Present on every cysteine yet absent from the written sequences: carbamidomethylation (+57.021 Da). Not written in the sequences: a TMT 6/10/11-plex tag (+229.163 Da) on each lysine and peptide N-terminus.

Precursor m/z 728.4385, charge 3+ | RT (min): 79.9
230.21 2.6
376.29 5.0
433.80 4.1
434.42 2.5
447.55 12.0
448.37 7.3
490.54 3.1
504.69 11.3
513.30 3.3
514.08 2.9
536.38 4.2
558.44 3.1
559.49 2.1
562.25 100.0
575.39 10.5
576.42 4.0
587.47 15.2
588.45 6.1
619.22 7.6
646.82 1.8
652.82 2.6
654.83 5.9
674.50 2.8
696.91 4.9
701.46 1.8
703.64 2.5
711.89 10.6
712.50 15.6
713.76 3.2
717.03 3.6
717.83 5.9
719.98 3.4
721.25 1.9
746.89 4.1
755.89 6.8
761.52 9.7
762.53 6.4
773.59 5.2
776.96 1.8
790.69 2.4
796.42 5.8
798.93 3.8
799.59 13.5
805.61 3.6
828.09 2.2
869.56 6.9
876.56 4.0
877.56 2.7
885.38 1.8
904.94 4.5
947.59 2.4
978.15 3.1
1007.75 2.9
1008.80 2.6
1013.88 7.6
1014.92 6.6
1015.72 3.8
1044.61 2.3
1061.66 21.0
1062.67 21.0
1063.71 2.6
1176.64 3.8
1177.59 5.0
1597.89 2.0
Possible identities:
1. KPPLLN[Deamidated]NADSVQAK, probability 85%
2. KPPLLNN[Deamidated]ADSVQAK, probability 5%
Same sequence; the site is what is uncertain.
Modifications: deamidation on N6; Elemental formula: C89[13C]12H170N21[15N]3O28; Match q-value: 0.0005; Source protein: Poly [ADP-ribose] polymerase 1 (PARP1, P09874); Position in protein: 748-761; Precursor neutral mass: 2182.294 Da; Stretches of unproven order: P2-L5
Labelled peaks (first sequence):
m/z 376.29: y1+
m/z 447.55: y2+
m/z 575.39: y3+
m/z 674.50: y4+
m/z 761.52: y5+
m/z 876.56: y6+
m/z 947.59: y7+
m/z 1061.66: y8+
m/z 1176.64: y9+
m/z 798.93: y13++
m/z 587.47: b1+
m/z 1007.75: b5+
m/z 504.69: b5++
m/z 562.25: b6++
m/z 711.89: b9++
m/z 558.44: y3-NH3+
m/z 1044.61: y8-NH3+
m/z 576.42: y3+ isotope
m/z 588.45: b1+ isotope

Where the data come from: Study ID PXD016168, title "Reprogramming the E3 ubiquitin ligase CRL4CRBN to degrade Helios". The sample derives from Homo sapiens. Conditions of this sample: run type: fraction series; strain: Jurkat; material: cells; health: T-cell acute lymphoblastic leukemia cell line; time: 4 hours; tmt channels: vehicle (DMSO) x3, ALV1 1 µM, ALV2 1 µM; fraction: 23. Proteins were digested with trypsin. Spectra were acquired by CID fragmentation; the instrument was Orbitrap Fusion Lumos. Fragment m/z values are accurate only to about 0.5.